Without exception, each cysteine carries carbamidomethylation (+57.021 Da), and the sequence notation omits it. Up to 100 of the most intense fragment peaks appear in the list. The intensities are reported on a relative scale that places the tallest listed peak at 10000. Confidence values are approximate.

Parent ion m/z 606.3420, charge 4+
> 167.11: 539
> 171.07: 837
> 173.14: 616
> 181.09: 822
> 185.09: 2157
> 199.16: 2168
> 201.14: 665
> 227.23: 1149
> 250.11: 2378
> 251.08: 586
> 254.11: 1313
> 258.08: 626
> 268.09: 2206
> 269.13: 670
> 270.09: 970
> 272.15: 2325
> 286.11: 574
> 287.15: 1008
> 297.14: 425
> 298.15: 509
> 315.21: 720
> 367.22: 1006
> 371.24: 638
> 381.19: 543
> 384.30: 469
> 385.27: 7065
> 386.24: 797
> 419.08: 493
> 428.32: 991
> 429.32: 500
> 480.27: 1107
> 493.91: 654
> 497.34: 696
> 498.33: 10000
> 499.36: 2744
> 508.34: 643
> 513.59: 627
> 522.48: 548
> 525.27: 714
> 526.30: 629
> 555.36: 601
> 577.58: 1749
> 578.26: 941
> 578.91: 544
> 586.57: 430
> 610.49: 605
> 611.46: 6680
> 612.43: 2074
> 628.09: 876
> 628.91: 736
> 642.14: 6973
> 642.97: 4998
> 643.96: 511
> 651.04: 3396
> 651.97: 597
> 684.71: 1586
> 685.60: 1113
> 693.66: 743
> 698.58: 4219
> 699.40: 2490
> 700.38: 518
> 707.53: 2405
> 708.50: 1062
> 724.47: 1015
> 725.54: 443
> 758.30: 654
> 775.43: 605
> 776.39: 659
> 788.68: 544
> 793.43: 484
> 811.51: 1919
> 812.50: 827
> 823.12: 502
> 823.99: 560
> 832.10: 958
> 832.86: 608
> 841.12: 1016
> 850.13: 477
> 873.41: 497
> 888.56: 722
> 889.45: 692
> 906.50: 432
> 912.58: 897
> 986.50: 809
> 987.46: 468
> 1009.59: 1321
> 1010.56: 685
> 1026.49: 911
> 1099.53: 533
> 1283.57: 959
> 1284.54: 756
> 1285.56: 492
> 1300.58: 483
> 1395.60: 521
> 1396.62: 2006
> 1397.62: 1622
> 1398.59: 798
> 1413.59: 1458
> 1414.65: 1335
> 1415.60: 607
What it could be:
* QWLDLHLHQEIPTSLLILSR(+10) | very strong
PTMs: a heavy SILAC label on R20
Molecular formula: C105[13C]6H178N26[15N]4O30
Error: -0.8 ppm
Share of listed intensity explained: 53%
Cleavages seen: 12 of 19
Protein: Mitochondrial proton/calcium exchanger protein (LETM1, O95202)
Protein positions: 400-419
Organism: Homo sapiens
Ions assigned: y1 at 185.09, y2 at 272.15, y3 at 385.27, y4 at 498.33, y5 at 611.46, y6 at 724.47, y7 at 811.51, y8 at 912.58, y9 at 1009.59, b2 at 315.21, b6 at 793.43, b10 at 1300.58, b10 2+ at 651.04, b11 at 1413.59, b11 2+ at 707.53, b14 2+ at 850.13, y1-H2O at 167.11, y2-H2O at 254.11, y3-H2O at 367.22, y4-H2O at 480.27, b2-H2O at 297.14, b2-NH3 at 298.15, b4-H2O at 525.27, b6-H2O at 775.43, b6-NH3 at 776.39, b7-H2O at 888.56, b8-NH3 at 1026.49, b10-NH3 at 1283.57, b11-H2O 2+ at 698.58, b14-H2O 2+ at 841.12, a2 at 287.15, b3 or b10-H2O 3+ at 428.32, y3 isotope at 386.24, y4 isotope at 499.36, y5 isotope at 612.43, y6 isotope at 725.54, y7 isotope at 812.50, b10-NH3 isotope at 1284.54, b11 isotope at 1414.65

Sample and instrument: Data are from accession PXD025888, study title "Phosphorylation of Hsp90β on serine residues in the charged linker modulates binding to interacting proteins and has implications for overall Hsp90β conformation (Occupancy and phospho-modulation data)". The sample is from Homo sapiens. Tandem mass spectra were obtained on Orbitrap Fusion. MS2 resolution: low (0.5 m/z tolerance).